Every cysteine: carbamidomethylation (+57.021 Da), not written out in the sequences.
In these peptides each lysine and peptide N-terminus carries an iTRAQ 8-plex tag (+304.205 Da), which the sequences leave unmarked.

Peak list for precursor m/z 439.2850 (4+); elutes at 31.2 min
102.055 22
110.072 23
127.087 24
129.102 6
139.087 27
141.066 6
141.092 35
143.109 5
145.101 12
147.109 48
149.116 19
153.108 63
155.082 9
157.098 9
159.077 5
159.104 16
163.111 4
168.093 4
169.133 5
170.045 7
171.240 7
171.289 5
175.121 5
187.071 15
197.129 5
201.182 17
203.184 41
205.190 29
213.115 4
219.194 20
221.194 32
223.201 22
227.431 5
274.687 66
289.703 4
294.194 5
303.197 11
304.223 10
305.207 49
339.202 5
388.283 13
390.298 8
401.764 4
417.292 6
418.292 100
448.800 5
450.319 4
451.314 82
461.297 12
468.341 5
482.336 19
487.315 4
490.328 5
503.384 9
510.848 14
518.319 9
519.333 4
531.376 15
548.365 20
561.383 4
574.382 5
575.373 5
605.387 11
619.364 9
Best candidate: LLKGEGPK - secure
Mods: only the fixed ones; Chemical formula: C59[13C]21H140N19[15N]3O20; Monoisotopic mass: 1753.1230 Da; Share of listed intensity explained: 41%; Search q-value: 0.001; From protein: Cellular retinoic acid binding protein 2 (CRABP2, A0A8C2NI99); Residues: 100-107; Taxon: Capra hircus; Residues whose order the peaks leave open: none
Peak assignments: 102.055 Imm-E, 274.687 y2++, 303.197 y3++, 305.207 whole tag, 390.298 a1, 418.292 b1, 451.314 y1, 482.336 b3++, 503.384 a2, 510.848 b4++, 531.376 b2, 548.365 y2, 575.373 b5++, 605.387 y3, 619.364 int(KGE)

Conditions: This one is from Capra hircus. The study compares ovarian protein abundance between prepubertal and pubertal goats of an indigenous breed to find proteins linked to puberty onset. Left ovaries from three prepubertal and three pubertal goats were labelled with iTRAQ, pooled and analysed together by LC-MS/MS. Experimental condition: strain: Anhui white goat; material: ovary; itraq mix: prepubertal and pubertal ovaries. The proteins were cleaved with trypsin. Note that the instrument was Q Exactive HF.